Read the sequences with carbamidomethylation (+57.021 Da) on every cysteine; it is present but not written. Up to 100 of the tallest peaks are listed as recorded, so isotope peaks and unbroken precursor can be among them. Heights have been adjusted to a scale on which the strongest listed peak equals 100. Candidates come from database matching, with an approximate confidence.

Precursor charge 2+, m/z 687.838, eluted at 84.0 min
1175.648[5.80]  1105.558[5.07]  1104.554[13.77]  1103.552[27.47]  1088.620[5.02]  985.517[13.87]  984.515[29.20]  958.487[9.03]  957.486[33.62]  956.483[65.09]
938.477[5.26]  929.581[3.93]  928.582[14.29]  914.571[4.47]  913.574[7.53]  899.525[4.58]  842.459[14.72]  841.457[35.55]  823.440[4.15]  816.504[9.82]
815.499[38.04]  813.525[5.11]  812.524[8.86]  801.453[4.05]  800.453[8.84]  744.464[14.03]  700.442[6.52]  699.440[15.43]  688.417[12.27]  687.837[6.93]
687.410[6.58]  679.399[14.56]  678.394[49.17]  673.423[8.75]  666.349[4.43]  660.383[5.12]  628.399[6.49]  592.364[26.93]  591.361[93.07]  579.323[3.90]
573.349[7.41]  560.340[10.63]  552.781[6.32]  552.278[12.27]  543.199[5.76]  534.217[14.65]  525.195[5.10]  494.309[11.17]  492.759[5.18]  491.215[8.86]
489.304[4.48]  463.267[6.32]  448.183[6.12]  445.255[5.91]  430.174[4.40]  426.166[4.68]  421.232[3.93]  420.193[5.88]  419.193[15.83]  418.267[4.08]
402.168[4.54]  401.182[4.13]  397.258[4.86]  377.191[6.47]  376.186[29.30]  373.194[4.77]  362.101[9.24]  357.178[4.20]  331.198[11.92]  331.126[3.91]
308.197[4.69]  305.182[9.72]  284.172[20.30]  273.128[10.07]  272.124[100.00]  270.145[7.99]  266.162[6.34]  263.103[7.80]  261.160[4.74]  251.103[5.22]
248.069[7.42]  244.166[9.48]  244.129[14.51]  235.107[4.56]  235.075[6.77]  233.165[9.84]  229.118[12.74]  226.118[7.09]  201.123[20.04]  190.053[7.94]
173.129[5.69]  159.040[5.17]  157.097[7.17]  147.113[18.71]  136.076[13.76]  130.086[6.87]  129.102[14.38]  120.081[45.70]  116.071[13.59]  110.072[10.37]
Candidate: [Carbamyl]-DLFDYSPPLHK [confident, 99%]
Formula: C64H91N15O19
Theoretical neutral mass: 1373.6616 Da
Backbone bonds with an ion: 10 of 10
Observed mass: 1373.661 Da
Peaks accounted for: 147.113 (y1+), 284.172 (y2+), 397.258 (y3+), 494.309 (y4+), 591.361 (y5+), 678.394 (y6+), 841.457 (y7+), 421.232 (y7++), 956.483 (y8+), 1103.552 (y9+), 552.278 (y9++), 159.040 (b1+), 272.124 (b2+), 419.193 (b3+), 534.217 (b4+), 129.102 (y1-H2O+), 130.086 (y1-NH3+), 266.162 (y2-H2O+), 660.383 (y6-H2O+), 823.440 (y7-H2O+), 938.477 (y8-H2O+), 401.182 (b3-H2O+), 244.129 (a2+), 687.837 (precursor++), 233.165 (LF-CO internal), 235.107 (FD-CO internal), 251.103 (YS internal), 261.160 (LF internal), 263.103 (FD internal), 308.197 (PPL internal), 376.186 (LFD internal), 426.166 (FDY internal), 445.255 (PPLH internal), 110.072 (imm H), 120.081 (imm F), 136.076 (imm Y), 273.128 (b2+ isotope), 377.191 (LFD internal isotope), 420.193 (b3+ isotope), 552.781 (y9++ isotope), 592.364 (y5+ isotope), 679.399 (y6+ isotope), 842.459 (y7+ isotope), 957.486 (y8+ isotope), 958.487 (y8+ 2nd isotope), 1104.554 (y9+ isotope), 1105.558 (y9+ 2nd isotope)

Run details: The sample was sourced from Homo sapiens. Experimental condition: strain: U2OS; treatment: hydroxyurea; time: 24 h; extract: His10-SUMO-2 conjugate purification (denaturing). Peptides were produced with trypsin as the protease. Precursor fragmentation: HCD.